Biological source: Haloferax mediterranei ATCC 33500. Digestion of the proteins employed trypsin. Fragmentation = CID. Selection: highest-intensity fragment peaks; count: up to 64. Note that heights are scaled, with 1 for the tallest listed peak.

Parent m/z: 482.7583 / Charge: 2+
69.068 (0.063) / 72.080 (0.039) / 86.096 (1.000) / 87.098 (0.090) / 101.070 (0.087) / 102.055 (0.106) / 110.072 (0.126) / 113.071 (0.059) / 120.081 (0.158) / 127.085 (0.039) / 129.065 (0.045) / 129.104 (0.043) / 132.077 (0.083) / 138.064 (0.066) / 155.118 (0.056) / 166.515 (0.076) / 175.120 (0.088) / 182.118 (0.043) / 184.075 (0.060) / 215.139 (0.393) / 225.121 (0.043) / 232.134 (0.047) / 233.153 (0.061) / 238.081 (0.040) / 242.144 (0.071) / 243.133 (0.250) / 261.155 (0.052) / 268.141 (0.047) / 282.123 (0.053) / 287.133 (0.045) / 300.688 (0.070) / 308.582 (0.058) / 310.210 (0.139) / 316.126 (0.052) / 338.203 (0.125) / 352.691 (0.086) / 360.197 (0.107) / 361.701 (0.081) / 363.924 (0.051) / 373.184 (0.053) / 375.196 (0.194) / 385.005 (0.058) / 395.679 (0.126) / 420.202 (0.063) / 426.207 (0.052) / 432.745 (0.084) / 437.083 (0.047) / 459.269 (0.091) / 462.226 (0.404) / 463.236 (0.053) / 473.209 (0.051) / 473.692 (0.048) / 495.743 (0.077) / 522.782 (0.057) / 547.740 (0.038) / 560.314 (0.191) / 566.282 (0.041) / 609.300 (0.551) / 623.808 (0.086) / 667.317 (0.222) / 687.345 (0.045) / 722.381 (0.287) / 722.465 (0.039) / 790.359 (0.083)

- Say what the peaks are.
  y1: 175.120
y3: 375.196
y4: 462.226
y5: 609.300
y6: 722.381
y6^2: 361.701
b2: 243.133
y2-NH3: 287.133
y6-H2O^2: 352.691
b2-H2O: 225.121
b3-H2O: 338.203
a1: 102.055
a2: 215.139
imm L/I: 86.096
imm F: 120.081
imm L/I isotope: 87.098

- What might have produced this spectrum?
  EIIFSAER, high